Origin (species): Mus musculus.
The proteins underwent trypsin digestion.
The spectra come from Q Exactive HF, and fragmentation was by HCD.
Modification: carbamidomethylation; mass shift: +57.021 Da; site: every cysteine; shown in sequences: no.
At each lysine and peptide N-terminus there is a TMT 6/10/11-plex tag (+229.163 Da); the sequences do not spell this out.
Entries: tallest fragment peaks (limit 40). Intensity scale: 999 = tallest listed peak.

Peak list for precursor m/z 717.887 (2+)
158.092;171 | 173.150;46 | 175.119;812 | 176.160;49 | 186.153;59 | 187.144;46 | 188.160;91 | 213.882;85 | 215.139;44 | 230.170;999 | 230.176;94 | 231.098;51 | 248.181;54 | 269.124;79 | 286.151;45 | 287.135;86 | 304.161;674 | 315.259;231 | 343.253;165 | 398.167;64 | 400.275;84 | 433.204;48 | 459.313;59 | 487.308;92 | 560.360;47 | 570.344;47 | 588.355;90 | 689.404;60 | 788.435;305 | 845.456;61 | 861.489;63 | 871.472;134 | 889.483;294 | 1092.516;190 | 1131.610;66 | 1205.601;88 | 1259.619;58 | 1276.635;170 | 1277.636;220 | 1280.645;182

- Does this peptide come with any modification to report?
  Negative.

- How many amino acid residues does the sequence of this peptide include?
  Number of residues: 11.

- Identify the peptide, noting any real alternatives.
  LGSTEATIEER
Estimated confidence: 0.99

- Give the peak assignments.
  158.092 y1-NH3; 175.119 y1; 187.144 internal TI-CO; 215.139 internal TI; 230.170 whole tag; 231.098 internal TE; 286.151 y2-H2O; 287.135 y2-NH3; 304.161 y2; 315.259 a1; 343.253 b1; 400.275 b2; 433.204 y3; 459.313 a3; 487.308 b3; 560.360 a4; 570.344 b4-H2O; 588.355 b4; 788.435 b6; 861.489 a7; 871.472 b7-H2O; 889.483 b7; 1092.516 y10; 1131.610 b9

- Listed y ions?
  y1, y2, y3 and y10.

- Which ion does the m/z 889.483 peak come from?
  At m/z 889.483 the ion is b7, which denotes the first 7 residues (LGSTEAT), charge 1+.